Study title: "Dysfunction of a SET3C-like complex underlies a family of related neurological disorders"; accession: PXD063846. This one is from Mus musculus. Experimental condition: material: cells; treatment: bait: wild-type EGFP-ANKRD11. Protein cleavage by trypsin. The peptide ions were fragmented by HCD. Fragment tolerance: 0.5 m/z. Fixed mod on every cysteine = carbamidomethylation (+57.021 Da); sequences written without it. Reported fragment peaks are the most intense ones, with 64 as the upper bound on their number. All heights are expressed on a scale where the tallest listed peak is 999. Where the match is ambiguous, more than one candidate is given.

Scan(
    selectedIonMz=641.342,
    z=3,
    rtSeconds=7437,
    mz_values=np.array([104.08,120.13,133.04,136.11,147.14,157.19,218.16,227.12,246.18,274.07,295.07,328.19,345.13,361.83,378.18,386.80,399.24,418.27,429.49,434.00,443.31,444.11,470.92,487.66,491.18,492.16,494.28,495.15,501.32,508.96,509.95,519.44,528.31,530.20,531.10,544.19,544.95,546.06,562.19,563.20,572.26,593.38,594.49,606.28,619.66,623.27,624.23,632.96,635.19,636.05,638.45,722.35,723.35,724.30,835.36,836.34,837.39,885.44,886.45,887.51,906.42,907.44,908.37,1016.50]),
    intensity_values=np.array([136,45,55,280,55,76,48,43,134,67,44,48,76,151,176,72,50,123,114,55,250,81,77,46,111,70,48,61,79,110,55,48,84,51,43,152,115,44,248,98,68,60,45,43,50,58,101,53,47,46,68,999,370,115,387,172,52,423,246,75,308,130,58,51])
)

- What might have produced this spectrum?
  LRLPLEYMAICALCAK (very strong)

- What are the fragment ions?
  104.08 [imm(M)], 136.11 [imm(Y)], 147.14 [y1], 218.16 [y2], 246.18 [y4^2], 361.83 [b6^2 or y6^2], 378.18 [y3], 418.27 [y7^2], 443.31 [b7^2], 491.18 [y4], 508.96 [b8^2], 519.44 [y9^2], 544.19 [y5-18 or b9^2], 562.19 [y5], 563.20 [y5 13C], 593.38 [b5], 722.35 [b6 or y6], 835.36 [y7], 836.34 [y7 13C], 885.44 [b7], 886.45 [b7 13C], 906.42 [y8], 907.44 [y8 13C], 1016.50 [b8]

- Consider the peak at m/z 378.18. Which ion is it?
  The ion y3 gives the peak at m/z 378.18; it corresponds to the last 3 residues (CAK), charge 1+.

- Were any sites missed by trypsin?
  1 found, after R2.